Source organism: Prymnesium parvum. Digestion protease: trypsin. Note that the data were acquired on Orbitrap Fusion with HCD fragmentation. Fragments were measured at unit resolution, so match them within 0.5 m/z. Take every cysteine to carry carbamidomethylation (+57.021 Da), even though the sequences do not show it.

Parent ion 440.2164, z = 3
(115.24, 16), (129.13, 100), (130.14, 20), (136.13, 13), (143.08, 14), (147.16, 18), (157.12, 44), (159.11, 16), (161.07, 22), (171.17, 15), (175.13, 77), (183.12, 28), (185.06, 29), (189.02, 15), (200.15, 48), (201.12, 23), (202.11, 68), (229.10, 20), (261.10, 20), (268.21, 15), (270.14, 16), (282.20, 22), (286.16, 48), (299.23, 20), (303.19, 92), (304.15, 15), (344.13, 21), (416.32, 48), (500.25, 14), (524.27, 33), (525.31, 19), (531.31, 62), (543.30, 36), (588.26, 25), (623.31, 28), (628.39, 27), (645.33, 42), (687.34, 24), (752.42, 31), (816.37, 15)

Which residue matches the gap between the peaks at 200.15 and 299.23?
The match is valine (V): gap 99.08, residue mass 99.07.

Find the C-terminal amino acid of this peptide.
That is arginine (R).

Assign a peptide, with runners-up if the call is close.
AKVEDMNDIQR (0.99)

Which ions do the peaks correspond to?
175.13 = y1, 303.19 = y2, 416.32 = y3, 531.31 = y4, 645.33 = y5, 200.15 = b2, 299.23 = b3, 543.30 = b5, 157.12 = y1-H2O, 286.16 = y2-NH3, 183.12 = b2-NH3, 282.20 = b3-NH3

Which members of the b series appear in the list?
b2, b3 and b5.

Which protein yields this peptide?
Protein kinase domain-containing protein (AB1Y20_015708, A0AB34K279), residues 47 to 57 (other genes whose proteins hold it: 1).